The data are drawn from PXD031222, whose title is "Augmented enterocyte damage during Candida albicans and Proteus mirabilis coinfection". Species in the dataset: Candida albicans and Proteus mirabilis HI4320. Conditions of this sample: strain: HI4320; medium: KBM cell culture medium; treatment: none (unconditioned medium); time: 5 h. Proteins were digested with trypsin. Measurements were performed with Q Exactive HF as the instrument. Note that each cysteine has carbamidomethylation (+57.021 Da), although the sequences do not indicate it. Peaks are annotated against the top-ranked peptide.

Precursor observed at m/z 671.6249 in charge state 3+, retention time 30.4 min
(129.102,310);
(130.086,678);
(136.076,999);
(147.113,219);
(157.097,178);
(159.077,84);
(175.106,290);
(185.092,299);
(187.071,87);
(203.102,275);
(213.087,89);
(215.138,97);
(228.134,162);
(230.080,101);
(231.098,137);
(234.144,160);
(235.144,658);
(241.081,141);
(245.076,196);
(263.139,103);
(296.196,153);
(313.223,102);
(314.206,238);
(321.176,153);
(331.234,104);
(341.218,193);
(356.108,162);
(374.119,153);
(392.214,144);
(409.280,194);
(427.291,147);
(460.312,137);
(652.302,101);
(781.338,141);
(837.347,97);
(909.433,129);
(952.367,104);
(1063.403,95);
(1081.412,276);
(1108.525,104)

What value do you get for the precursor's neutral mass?
In daltons, 2011.853, from (m/z − 1.00728) × 3.

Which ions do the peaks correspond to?
129.102 is y1-H2O, 130.086 is y1-NH3, 147.113 is y1, 175.106 is a2, 185.092 is b2-H2O, 203.102 is b2, 234.144 is y2, 321.176 is y3, 356.108 is int. EED-H2O, 374.119 is int. EED, 392.214 is y4, 652.302 is y6, 781.338 is y7, 909.433 is y8, 1108.525 is y10

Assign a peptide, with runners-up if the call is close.
TTEEDEEAAQKEMEASSK [99%]

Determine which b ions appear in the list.
b2.